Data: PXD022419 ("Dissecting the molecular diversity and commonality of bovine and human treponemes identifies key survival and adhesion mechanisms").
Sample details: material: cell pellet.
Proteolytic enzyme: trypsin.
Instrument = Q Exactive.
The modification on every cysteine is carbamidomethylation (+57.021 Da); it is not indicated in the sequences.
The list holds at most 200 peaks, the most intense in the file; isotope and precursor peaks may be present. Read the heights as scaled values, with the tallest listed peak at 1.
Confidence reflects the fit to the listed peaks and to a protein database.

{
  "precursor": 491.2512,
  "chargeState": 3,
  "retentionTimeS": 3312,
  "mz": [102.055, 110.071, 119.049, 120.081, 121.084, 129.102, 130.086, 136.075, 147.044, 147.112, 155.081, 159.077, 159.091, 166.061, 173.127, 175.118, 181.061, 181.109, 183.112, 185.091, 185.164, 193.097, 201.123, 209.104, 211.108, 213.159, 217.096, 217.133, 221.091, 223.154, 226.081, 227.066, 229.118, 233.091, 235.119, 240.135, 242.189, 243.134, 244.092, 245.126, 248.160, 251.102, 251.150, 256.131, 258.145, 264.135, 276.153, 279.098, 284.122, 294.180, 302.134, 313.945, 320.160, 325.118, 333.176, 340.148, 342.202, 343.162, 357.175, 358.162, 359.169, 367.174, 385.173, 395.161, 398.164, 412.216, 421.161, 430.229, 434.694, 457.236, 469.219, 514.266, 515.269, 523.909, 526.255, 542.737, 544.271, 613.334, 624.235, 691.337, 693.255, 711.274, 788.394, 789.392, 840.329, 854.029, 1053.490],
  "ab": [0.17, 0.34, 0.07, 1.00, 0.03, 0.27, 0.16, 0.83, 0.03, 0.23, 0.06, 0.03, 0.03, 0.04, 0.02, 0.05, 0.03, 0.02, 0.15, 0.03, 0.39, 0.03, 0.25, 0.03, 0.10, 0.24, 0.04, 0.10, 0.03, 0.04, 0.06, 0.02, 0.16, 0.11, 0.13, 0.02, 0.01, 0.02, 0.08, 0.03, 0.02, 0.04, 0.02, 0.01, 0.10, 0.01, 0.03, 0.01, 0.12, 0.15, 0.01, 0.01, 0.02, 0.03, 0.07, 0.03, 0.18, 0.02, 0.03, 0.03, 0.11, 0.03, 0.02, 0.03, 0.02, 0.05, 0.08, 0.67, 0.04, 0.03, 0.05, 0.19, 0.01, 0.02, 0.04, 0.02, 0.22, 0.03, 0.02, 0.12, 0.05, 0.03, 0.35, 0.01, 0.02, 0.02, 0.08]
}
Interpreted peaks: 102.055 imm. E | 120.081 imm. F | 121.084 imm. F 13C | 129.102 y1-H2O+ | 130.086 y1-NH3+ | 147.112 y1+ | 155.081 internal PG | 185.164 a2+ | 201.123 internal VE-CO | 211.108 internal VE-H2O | 213.159 b2+ | 217.133 internal PF-CO | 226.081 internal EN-H2O | 229.118 internal VE | 244.092 internal EN | 245.126 internal PF | 258.145 y2-H2O+ | 276.153 y2+ | 284.122 internal PGE | 333.176 y3+ | 340.148 internal EVE-H2O | 342.202 b3+ | 343.162 internal VEN | 358.162 internal EVE | 359.169 internal NPF | 398.164 internal NPGE | 412.216 y4-H2O+ | 430.229 y4+ | 526.255 y5-H2O+ | 544.271 y5+ | 691.337 y6+ | 788.394 y7+ | 789.392 y7+ 13C
First choice: LVEVENPFNPGEK (99%)
Mods: none
Elemental formula: C66H102N16O22
Theoretical neutral mass: 1470.7355 Da
Mass error: -2.5 ppm
Explained intensity: 63%
Backbone bonds with an ion: 9 of 12
Precursor neutral mass: 1470.732 Da
Order taken from the database: L1-V2, V4-N6